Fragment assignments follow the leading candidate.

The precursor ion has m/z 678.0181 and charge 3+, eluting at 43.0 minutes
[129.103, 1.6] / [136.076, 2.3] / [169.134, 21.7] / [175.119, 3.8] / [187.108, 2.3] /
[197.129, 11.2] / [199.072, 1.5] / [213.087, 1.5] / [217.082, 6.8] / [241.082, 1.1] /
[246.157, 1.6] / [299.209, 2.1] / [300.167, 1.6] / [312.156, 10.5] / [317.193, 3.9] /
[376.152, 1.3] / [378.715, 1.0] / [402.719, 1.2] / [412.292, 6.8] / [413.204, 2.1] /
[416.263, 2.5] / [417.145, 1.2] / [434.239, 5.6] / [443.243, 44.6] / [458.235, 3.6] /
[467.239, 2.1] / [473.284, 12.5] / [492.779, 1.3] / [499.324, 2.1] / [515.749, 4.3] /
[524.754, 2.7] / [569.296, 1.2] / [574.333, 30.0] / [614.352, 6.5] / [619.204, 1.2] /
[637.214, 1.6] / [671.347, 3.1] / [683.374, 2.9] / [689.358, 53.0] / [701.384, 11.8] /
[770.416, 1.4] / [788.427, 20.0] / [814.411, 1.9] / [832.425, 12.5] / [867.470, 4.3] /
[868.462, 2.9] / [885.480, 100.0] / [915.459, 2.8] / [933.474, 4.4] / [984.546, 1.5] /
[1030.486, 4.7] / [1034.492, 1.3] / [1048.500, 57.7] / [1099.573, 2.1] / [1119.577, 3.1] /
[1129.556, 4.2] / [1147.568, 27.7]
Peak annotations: 175.12 -> y1, 246.16 -> y2, 317.19 -> y3, 416.26 -> y4, 473.28 -> y5, 574.33 -> y6, 689.36 -> y7, 788.43 -> y8, 885.48 -> y9, 443.24 -> y9++, 984.55 -> y10, 492.78 -> y10++, 1099.57 -> y11, 299.21 -> b3, 412.29 -> b4, 499.32 -> b5, 614.35 -> b6, 701.38 -> b7, 832.43 -> b8, 933.47 -> b9, 467.24 -> b9++, 1048.50 -> b10, 524.75 -> b10++, 1147.57 -> b11, 300.17 -> y3-NH3, 671.35 -> y7-H2O, 770.42 -> y8-H2O, 867.47 -> y9-H2O, 868.46 -> y9-NH3, 434.24 -> y9-H2O++, 683.37 -> b7-H2O, 814.41 -> b8-H2O, 915.46 -> b9-H2O, 458.24 -> b9-H2O++, 1030.49 -> b10-H2O, 515.75 -> b10-H2O++, 1129.56 -> b11-H2O, 1119.58 -> a11, 169.13 -> int(VP-CO), 197.13 -> int(VP), 199.07 -> int(TD-H2O), 217.08 -> int(TD), 312.16 -> int(DVP), 413.20 -> int(TDVP), 569.30 -> int(PVDTGV)
Peptide call: KGLLSDSMTDVPVDTGVAAR
Confidence in the match: very high, 99%
Chemical formula: C85H146N24O31S; Mass error: +0.9 ppm; Source protein: Tumor protein D54 (TPD52L2, O43399); Order taken from the database: K1-L3

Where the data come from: The specimen is from Homo sapiens. Fragmentation method: HCD.